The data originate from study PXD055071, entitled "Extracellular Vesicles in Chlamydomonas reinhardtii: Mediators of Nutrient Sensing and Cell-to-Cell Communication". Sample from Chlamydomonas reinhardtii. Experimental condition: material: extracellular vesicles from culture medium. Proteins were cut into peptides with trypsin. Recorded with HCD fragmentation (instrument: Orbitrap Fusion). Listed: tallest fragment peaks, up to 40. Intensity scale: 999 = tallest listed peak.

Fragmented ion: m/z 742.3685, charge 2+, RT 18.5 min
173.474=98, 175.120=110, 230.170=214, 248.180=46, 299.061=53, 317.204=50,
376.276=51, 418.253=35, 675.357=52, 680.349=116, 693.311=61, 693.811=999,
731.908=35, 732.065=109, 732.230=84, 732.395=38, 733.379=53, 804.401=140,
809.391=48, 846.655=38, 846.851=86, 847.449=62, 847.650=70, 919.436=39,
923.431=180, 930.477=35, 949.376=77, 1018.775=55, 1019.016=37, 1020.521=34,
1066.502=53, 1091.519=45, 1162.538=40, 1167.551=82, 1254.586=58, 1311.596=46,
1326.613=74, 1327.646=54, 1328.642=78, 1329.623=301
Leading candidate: [TMT6plex]-STFDENPAAFR
ID confidence: 0.90
Chemical formula: C63[13C]4H99N16[15N]O21; Monoisotopic mass: 1482.7306 Da; Error: -5.5 ppm; Share of listed intensity explained: 31%; Bond coverage: 8 of 10; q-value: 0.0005; Neutral mass: 1482.722 Da; Order taken from the database: P7-A8, A9-F10
Peak annotations:
175.120,y1
675.357,y6
804.401,y7
919.436,y8
1066.502,y9
1167.551,y10
317.204,b1
418.253,b2
680.349,b4
809.391,b5
923.431,b6
1091.519,b8
733.379,p-H2O^2
230.170,cleaved tag